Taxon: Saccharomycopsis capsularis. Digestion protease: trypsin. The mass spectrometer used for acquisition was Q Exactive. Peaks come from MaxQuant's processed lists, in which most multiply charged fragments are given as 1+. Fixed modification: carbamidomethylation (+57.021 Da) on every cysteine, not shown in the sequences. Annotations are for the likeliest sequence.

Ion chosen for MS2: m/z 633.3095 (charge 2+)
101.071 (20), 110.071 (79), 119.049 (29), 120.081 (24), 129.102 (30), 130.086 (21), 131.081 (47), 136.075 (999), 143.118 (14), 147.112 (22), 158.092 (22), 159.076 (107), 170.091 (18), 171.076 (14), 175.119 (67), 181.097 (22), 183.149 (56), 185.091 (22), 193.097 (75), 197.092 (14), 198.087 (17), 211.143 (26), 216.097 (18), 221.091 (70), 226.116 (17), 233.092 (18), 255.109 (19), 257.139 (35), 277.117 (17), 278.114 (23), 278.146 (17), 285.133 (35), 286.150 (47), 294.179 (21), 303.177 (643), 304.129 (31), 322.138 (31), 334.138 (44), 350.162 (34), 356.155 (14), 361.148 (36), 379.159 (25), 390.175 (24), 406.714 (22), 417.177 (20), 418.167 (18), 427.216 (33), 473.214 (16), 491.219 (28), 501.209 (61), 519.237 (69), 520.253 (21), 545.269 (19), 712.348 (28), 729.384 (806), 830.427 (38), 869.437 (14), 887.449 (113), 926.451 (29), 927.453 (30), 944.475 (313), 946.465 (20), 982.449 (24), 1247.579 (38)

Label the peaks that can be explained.
175.119 y1 +R, 303.177 y2 +Q, 729.384 y6, 830.427 y7 +T, 887.449 y8 +G, 944.475 y9 +G, 159.076 b2 +TG, 322.138 b3 +Y, 379.159 b4 +G, 158.092 y1-NH3, 286.150 y2-NH3, 406.714 y7-H2O++, 869.437 y8-H2O, 927.453 y9-NH3, 545.269 y10-H2O++, 304.129 b3-H2O, 361.148 b4-H2O, 418.167 b5-H2O, 131.081 a2, 183.149 internal PI-CO, 193.097 internal GY-CO, 198.087 internal GGT-H2O, 211.143 internal PI, 216.097 internal GGT, 221.091 internal GY, 278.114 internal GYG, 427.216 internal PITD, 101.071 immonium Q, 136.075 immonium Y

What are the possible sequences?
TGYGGTPITDQR
Confidence in the match: confident, 99%
Other contenders: n/a